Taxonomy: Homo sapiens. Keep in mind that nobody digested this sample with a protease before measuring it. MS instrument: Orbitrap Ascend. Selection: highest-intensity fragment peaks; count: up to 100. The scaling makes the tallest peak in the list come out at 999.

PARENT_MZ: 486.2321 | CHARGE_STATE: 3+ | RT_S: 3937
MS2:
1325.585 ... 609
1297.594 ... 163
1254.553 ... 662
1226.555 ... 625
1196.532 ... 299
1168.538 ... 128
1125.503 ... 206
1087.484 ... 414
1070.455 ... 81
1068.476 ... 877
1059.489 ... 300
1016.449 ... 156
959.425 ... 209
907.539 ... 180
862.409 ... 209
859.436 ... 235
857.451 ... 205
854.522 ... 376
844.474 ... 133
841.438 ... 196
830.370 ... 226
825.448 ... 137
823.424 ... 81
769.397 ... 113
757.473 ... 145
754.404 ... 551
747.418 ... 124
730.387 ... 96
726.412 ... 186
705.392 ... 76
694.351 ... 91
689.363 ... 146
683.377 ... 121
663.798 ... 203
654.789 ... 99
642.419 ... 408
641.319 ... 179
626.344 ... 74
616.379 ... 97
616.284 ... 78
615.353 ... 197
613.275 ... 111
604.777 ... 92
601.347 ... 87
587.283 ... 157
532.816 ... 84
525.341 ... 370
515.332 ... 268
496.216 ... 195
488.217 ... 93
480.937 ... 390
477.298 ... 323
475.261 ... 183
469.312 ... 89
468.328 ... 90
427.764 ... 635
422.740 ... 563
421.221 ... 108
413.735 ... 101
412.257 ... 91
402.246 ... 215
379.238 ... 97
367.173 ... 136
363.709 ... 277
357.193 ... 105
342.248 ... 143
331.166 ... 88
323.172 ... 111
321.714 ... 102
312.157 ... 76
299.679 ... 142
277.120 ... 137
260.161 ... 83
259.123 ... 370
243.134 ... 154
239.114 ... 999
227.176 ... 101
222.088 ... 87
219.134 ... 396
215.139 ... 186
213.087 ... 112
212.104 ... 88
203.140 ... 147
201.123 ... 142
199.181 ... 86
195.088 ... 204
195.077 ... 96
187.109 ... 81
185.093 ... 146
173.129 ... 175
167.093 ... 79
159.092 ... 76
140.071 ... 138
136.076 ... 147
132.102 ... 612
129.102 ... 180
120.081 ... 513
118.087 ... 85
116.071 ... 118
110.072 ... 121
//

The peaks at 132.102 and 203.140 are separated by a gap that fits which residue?
They sit 71.038 apart, and that matches alanine (A) (residue mass 71.037).

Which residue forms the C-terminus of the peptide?
Leucine or isoleucine (L/I)

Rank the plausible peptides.
THQEVDSRDWAL (near certain, 99%)

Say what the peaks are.
b2 at 239.114, b9 at 1068.476, b10 at 1254.553, a10 at 1226.555, y1 at 132.102, b11 at 1325.585, y7 at 862.409, b4 at 496.216, a11 at 1297.594, y2 at 203.140, b3 at 367.173, imm. H at 110.072, b11-NH3^2 at 654.789, imm. W at 159.092
Further peaks fit a co-eluting peptide: QTFEVPNKIINR/3 at m/z 486.94, with y3 at 402.246, y4 at 515.332, y6 at 757.473, y7 at 854.522